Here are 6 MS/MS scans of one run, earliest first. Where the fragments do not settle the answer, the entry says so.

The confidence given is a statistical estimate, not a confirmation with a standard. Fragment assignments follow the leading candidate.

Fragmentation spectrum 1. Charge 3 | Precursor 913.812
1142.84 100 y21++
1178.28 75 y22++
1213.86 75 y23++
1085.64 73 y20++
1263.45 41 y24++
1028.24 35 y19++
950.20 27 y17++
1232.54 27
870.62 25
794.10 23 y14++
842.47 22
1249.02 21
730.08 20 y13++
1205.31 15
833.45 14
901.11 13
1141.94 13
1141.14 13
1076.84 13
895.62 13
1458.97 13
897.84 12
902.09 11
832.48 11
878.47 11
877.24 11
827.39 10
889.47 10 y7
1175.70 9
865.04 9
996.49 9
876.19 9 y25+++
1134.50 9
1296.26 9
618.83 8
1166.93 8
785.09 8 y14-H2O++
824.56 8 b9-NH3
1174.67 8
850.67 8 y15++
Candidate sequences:
* LTVAANN(+0.98)GVAQIKPTNSGLYTTVYDK, probability 0.80
* other, probability 0.20
Neutral mass: 2738.414 Da

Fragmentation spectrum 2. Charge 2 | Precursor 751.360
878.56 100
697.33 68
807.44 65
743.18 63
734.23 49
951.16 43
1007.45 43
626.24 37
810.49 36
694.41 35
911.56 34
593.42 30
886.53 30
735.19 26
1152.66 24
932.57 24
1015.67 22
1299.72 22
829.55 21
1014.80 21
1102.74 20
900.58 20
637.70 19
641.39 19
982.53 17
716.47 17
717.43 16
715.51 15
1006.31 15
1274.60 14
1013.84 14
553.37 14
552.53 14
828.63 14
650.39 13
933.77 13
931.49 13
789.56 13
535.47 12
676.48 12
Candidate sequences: none found
Neutral mass: 1500.705 Da

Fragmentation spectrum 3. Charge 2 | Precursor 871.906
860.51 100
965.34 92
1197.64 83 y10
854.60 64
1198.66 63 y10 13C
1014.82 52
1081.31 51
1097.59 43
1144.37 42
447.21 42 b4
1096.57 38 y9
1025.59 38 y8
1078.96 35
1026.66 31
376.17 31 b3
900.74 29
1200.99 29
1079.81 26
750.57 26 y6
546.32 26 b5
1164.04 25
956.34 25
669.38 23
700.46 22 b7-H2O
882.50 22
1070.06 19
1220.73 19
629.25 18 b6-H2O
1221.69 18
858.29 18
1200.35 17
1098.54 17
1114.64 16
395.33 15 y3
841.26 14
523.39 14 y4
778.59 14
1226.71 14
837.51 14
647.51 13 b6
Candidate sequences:
* (+26.02)-YADAVTAC(+57.02)DNIQTFK, probability 0.85
* other, probability 0.15
Bond coverage: 8 of 14
Neutral mass: 1741.797 Da

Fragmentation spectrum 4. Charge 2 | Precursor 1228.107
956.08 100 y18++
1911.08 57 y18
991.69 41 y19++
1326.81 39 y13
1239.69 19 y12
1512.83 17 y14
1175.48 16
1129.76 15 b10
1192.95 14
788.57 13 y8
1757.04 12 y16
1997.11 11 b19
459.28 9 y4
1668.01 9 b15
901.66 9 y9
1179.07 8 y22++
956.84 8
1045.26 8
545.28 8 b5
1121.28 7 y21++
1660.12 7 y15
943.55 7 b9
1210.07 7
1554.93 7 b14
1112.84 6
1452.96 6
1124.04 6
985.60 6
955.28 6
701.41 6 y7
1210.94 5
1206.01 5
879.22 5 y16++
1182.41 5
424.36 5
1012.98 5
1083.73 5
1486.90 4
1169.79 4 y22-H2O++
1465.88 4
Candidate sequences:
* VN(+0.98)C(+57.02)VAPGPFWSPLQISGGQPQSK, probability 0.95
Bond coverage: 13 of 22
Protein match: Oxidoreductase, short chain dehydrogenase/reductase family protein (NWMN_2229, A0A0H3KEP6)
Position in protein: 223-245
Species: Staphylococcus aureus
Neutral mass: 2454.199 Da

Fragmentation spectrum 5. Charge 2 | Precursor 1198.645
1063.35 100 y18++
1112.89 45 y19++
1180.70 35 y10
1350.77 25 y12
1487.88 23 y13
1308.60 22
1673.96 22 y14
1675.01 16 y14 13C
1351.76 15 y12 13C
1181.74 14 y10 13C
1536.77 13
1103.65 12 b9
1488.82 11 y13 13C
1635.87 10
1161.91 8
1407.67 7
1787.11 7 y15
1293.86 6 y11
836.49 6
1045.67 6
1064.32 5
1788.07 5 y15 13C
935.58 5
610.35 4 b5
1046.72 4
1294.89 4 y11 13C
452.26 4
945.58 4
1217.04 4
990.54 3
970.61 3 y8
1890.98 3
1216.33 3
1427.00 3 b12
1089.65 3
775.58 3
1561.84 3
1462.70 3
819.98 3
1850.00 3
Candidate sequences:
* (+57.02)-DVPQIIWHGLPLTEAFLFSR, probability 0.35
* other, probability 0.65
Neutral mass: 2395.275 Da

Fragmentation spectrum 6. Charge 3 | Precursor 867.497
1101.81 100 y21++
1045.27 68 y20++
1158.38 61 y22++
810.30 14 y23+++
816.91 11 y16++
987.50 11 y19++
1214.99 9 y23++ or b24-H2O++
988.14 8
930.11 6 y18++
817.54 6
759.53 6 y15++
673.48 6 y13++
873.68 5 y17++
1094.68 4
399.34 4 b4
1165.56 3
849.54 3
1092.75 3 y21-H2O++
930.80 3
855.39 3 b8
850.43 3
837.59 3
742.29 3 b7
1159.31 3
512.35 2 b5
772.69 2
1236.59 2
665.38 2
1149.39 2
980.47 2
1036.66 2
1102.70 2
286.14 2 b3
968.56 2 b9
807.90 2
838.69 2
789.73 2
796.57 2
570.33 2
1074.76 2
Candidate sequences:
* TAIIIDDIIDTAGTITLAAQALK(+8.01)DK(+8.01), probability 0.99
Bond coverage: 10 of 24
Protein match: Ribose-phosphate pyrophosphokinase (prs, P65236)
Position in protein: 223-247
Species: Staphylococcus aureus
Neutral mass: 2599.469 Da

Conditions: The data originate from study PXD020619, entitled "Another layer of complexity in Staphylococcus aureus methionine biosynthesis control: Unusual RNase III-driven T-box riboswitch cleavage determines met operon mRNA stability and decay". The sample was sourced from Staphylococcus aureus subsp. aureus str. Newman. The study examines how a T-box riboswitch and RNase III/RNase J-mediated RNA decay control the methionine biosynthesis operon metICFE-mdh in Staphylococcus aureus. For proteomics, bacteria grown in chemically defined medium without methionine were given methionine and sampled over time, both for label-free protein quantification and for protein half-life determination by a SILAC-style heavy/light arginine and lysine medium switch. Protein digestion was performed with trypsin. The experiment used CID for fragmentation. The fragment scans are low resolution (about ±0.5 m/z).